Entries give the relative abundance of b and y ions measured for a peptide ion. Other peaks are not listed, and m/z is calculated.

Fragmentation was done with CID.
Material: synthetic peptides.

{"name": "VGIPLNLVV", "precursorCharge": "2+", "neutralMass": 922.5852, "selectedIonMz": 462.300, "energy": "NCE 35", "data": [[157.097,1,"b_2"],[217.155,10,"y_2"],[270.181,31,"b_3"],[330.239,31,"y_3"],[367.234,10,"b_4"],[444.282,58,"y_4"],[480.318,30,"b_5"],[557.366,3,"y_5"],[594.361,44,"b_6"],[654.419,83,"y_6"],[707.445,26,"b_7"],[767.503,1,"y_7"],[806.513,100,"b_8"],[824.524,1,"y_8"]]}

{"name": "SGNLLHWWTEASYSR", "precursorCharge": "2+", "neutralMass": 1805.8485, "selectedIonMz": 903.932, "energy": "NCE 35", "data": [[259.104,1,"b_3"],[262.151,1,"y_2"],[372.188,6,"b_4"],[404.709,1,"b_7++"],[407.190,1,"y_7++"],[425.214,3,"y_3"],[485.272,5,"b_5"],[500.230,1,"y_8++"],[512.246,9,"y_4"],[548.272,1,"b_9++"],[583.283,15,"y_5"],[593.270,1,"y_9++"],[612.793,1,"b_10++"],[622.331,32,"b_6"],[648.312,1,"b_11++"],[661.799,21,"y_10++"],[691.828,1,"b_12++"],[712.326,13,"y_6"],[718.341,5,"y_11++"],[773.360,4,"b_13++"],[774.883,5,"y_12++"],[808.410,32,"b_7"],[813.374,33,"y_7"],[831.905,5,"y_13++"],[860.416,7,"y_14++"],[994.489,16,"b_8"],[999.453,81,"y_8"],[1095.537,4,"b_9"],[1185.532,100,"y_9"],[1224.580,8,"b_10"],[1295.617,7,"b_11"],[1322.591,77,"y_10"],[1382.649,4,"b_12"],[1435.675,12,"y_11"],[1545.712,1,"b_13"],[1548.759,1,"y_12"],[1632.744,1,"b_14"]]}

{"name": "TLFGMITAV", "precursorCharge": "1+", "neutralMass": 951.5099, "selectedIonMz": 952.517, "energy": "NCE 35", "data": [[290.171,1,"y_3"],[362.207,2,"b_3"],[403.255,3,"y_4"],[419.229,2,"b_4"],[534.296,1,"y_5"],[550.269,9,"b_5"],[591.317,4,"y_6"],[663.353,38,"b_6"],[738.385,11,"y_7"],[764.401,22,"b_7"],[835.438,100,"b_8"]]}

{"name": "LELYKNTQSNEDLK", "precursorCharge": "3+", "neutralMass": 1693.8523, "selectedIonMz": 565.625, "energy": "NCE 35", "data": [[243.134,13,"b_2"],[260.197,4,"y_2"],[324.192,1,"b_5++"],[353.174,1,"y_6++"],[356.218,2,"b_3"],[375.224,1,"y_3"],[381.213,1,"b_6++"],[417.204,1,"y_7++"],[431.737,1,"b_7++"],[467.727,1,"y_8++"],[495.766,2,"b_8++"],[504.266,1,"y_4"],[519.281,1,"b_4"],[524.749,1,"y_9++"],[588.796,4,"y_10++"],[596.304,1,"b_10++"],[618.309,2,"y_5"],[647.376,1,"b_5"],[670.328,18,"y_11++"],[705.341,6,"y_6"],[718.339,13,"b_12++"],[726.870,100,"y_12++"],[761.419,1,"b_6"],[774.881,1,"b_13++"],[791.391,9,"y_13++"],[833.400,1,"y_7"],[862.467,1,"b_7"],[934.448,1,"y_8"],[990.525,1,"b_8"],[1048.491,1,"y_9"],[1077.557,1,"b_9"],[1176.585,1,"y_10"],[1191.600,1,"b_10"]]}

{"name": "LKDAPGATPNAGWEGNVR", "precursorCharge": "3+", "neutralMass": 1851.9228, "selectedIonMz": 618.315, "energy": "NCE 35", "data": [[175.119,1,"y_1"],[179.110,1,"b_3++"],[223.130,1,"y_4++"],[242.186,4,"b_2"],[263.155,1,"b_5++"],[274.187,2,"y_2"],[287.651,1,"y_5++"],[291.666,1,"b_6++"],[327.184,3,"b_7++"],[357.213,6,"b_3"],[377.708,3,"b_8++"],[380.690,9,"y_6++"],[388.230,3,"y_3"],[409.201,3,"y_7++"],[426.235,5,"b_9++"],[428.250,15,"b_4"],[444.720,9,"y_8++"],[445.252,48,"y_4"],[483.256,7,"b_10++"],[518.775,16,"b_11++"],[525.303,10,"b_5"],[547.285,11,"b_12++"],[550.268,100,"y_10++"],[574.294,67,"y_5"],[582.325,12,"b_6"],[600.791,88,"y_11++"],[636.310,3,"y_12++"],[640.325,18,"b_13++"],[653.362,26,"b_7"],[664.821,6,"y_13++"],[704.846,30,"b_14++"],[713.347,64,"y_14++"],[733.357,8,"b_15++"],[748.866,15,"y_15++"],[754.409,45,"b_8"],[760.374,29,"y_6"],[790.379,9,"b_16++"],[806.379,9,"y_16++"],[817.395,44,"y_7"],[839.913,7,"b_17++"],[851.462,3,"b_9"],[870.427,7,"y_17++"],[888.432,10,"y_8"],[965.505,6,"b_10"],[1002.475,3,"y_9"],[1036.542,5,"b_11"],[1093.564,7,"b_12"],[1099.528,5,"y_10"],[1200.576,1,"y_11"],[1271.613,1,"y_12"],[1279.643,1,"b_13"]]}

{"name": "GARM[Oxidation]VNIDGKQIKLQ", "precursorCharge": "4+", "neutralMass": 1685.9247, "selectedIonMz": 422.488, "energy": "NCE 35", "data": [[129.066,3,"b_2"],[143.087,1,"b_3++"],[147.076,2,"y_1"],[216.605,1,"b_4++"],[251.173,1,"y_4++"],[253.169,2,"y_6+++"],[260.160,2,"y_2"],[266.139,11,"b_5++"],[272.176,1,"y_7+++"],[285.167,3,"b_3"],[310.519,1,"y_8+++"],[315.203,13,"y_5++"],[323.160,20,"b_6++"],[348.213,13,"y_9+++"],[353.519,2,"b_10+++"],[379.250,2,"y_6++"],[379.703,19,"b_7++"],[386.228,5,"y_10+++"],[388.255,5,"y_3"],[396.205,4,"b_11+++"],[407.761,27,"y_7++"],[432.202,3,"b_4"],[433.899,1,"b_12+++"],[437.216,10,"b_8++"],[465.274,100,"y_8++"],[465.727,100,"b_9++"],[468.262,1,"y_12+++"],[476.598,1,"b_13+++"],[501.340,6,"y_4"],[520.296,36,"y_13+++"],[521.816,73,"y_9++"],[529.774,8,"b_10++"],[531.271,9,"b_5"],[578.838,32,"y_10++"],[593.803,2,"b_11++"],[628.372,8,"y_11++"],[629.398,6,"y_5"],[645.314,9,"b_6"],[650.346,4,"b_12++"],[714.393,1,"b_13++"],[757.493,1,"y_6"],[758.398,1,"b_7"],[814.515,1,"y_7"],[815.459,1,"y_14++"],[873.425,1,"b_8"],[929.541,1,"y_8"],[930.446,1,"b_9"],[1042.625,1,"y_9"],[1058.541,1,"b_10"]]}

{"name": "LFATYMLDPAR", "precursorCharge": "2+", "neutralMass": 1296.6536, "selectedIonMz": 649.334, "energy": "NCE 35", "data": [[246.156,1,"y_2"],[261.160,27,"b_2"],[286.164,1,"y_5++"],[332.197,12,"b_3"],[343.209,66,"y_3"],[433.215,19,"y_7++"],[433.245,19,"b_4"],[458.236,100,"y_4"],[519.258,8,"y_9++"],[571.320,65,"y_5"],[592.792,5,"y_10++"],[596.308,28,"b_5"],[702.360,92,"y_6"],[727.348,26,"b_6"],[840.432,46,"b_7"],[865.424,64,"y_7"],[955.459,37,"b_8"],[966.471,45,"y_8"],[1037.508,69,"y_9"],[1052.512,1,"b_9"],[1123.549,4,"b_10"],[1184.577,2,"y_10"]]}

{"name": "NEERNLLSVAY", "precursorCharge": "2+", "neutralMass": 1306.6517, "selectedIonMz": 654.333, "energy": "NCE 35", "data": [[244.093,1,"b_2"],[253.118,22,"y_2"],[322.143,1,"b_5++"],[352.187,3,"y_3"],[373.135,1,"b_3"],[378.685,1,"b_6++"],[435.227,2,"b_7++"],[439.219,12,"y_4"],[468.269,1,"y_8++"],[478.743,6,"b_8++"],[528.278,24,"b_9++"],[529.237,7,"b_4"],[532.790,6,"y_9++"],[552.303,5,"y_5"],[563.796,100,"b_10++"],[597.312,2,"y_10++"],[643.279,1,"b_5"],[665.387,1,"y_6"],[756.363,7,"b_6"],[779.430,4,"y_7"],[869.448,35,"b_7"],[935.531,1,"y_8"],[956.480,12,"b_8"],[1055.548,38,"b_9"],[1064.573,2,"y_9"],[1126.585,6,"b_10"],[1193.616,1,"y_10"]]}

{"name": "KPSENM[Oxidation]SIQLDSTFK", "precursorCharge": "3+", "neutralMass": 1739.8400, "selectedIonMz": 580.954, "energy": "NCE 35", "data": [[198.118,1,"y_3++"],[226.155,3,"b_2"],[278.640,1,"b_5++"],[294.181,2,"y_2"],[299.148,1,"y_5++"],[313.187,1,"b_3"],[352.158,2,"b_6++"],[355.690,7,"y_6++"],[395.674,8,"b_7++"],[419.719,21,"y_7++"],[442.230,3,"b_4"],[452.216,23,"b_8++"],[476.261,7,"y_8++"],[482.261,8,"y_4"],[516.245,30,"b_9++"],[519.777,4,"y_9++"],[556.273,7,"b_5"],[572.787,14,"b_10++"],[593.295,2,"y_10++"],[597.288,24,"y_5"],[630.300,6,"b_11++"],[650.316,2,"y_11++"],[673.816,3,"b_12++"],[703.308,6,"b_6"],[710.372,48,"y_6"],[724.340,5,"b_13++"],[758.353,8,"y_13++"],[790.340,13,"b_7"],[797.875,7,"b_14++"],[806.880,4,"y_14++"],[838.430,100,"y_7"],[903.424,20,"b_8"],[951.515,4,"y_8"],[1031.483,3,"b_9"],[1038.547,3,"y_9"],[1299.625,1,"y_11"]]}

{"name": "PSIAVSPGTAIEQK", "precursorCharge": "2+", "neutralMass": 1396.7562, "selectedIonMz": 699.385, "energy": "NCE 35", "data": [[275.171,2,"y_2"],[298.176,6,"b_3"],[369.213,22,"b_4"],[404.214,4,"y_3"],[422.232,4,"y_8++"],[465.748,1,"y_9++"],[468.282,25,"b_5"],[515.282,1,"y_10++"],[517.298,4,"y_4"],[550.801,1,"y_11++"],[555.314,18,"b_6"],[588.335,3,"y_5"],[607.343,4,"y_12++"],[650.859,1,"y_13++"],[652.366,2,"b_7"],[689.383,2,"y_6"],[709.388,1,"b_8"],[746.404,5,"y_7"],[810.436,1,"b_9"],[843.457,70,"y_8"],[881.473,2,"b_10"],[930.489,100,"y_9"],[994.557,7,"b_11"],[1029.557,36,"y_10"],[1100.595,23,"y_11"],[1123.599,6,"b_12"],[1213.679,5,"y_12"],[1251.658,3,"b_13"],[1300.711,2,"y_13"]]}

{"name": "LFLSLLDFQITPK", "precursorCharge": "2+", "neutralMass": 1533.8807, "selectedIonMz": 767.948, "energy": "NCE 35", "data": [[244.166,19,"y_2"],[261.160,7,"b_2"],[345.213,77,"y_3"],[424.729,4,"y_7++"],[458.297,23,"y_4"],[461.276,16,"b_4"],[574.360,42,"b_5"],[581.329,5,"y_10++"],[586.356,8,"y_5"],[687.444,16,"b_6"],[733.424,5,"y_6"],[848.451,100,"y_7"],[961.535,45,"y_8"],[1074.619,37,"y_9"],[1161.651,6,"y_10"],[1190.682,36,"b_10"],[1274.735,17,"y_11"],[1291.730,19,"b_11"]]}

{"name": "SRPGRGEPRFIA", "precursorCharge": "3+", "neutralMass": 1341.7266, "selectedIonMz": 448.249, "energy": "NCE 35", "data": [[171.100,1,"b_3++"],[203.139,1,"y_2"],[244.140,13,"b_2"],[277.662,13,"b_5++"],[302.184,2,"y_5++"],[306.172,6,"b_6++"],[341.193,4,"b_3"],[350.207,1,"y_3"],[370.694,70,"b_7++"],[395.216,4,"y_7++"],[398.215,5,"b_4"],[419.220,38,"b_8++"],[473.267,2,"y_8++"],[497.270,17,"b_9++"],[501.778,4,"y_9++"],[506.309,4,"y_4"],[550.304,100,"y_10++"],[554.316,2,"b_5"],[570.805,4,"b_10++"],[603.361,67,"y_5"],[611.337,1,"b_6"],[627.347,8,"b_11++"],[628.355,3,"y_11++"],[732.404,1,"y_6"],[740.380,1,"b_7"],[789.425,8,"y_7"],[837.433,1,"b_8"],[945.526,1,"y_8"],[993.534,1,"b_9"],[1099.601,1,"y_10"]]}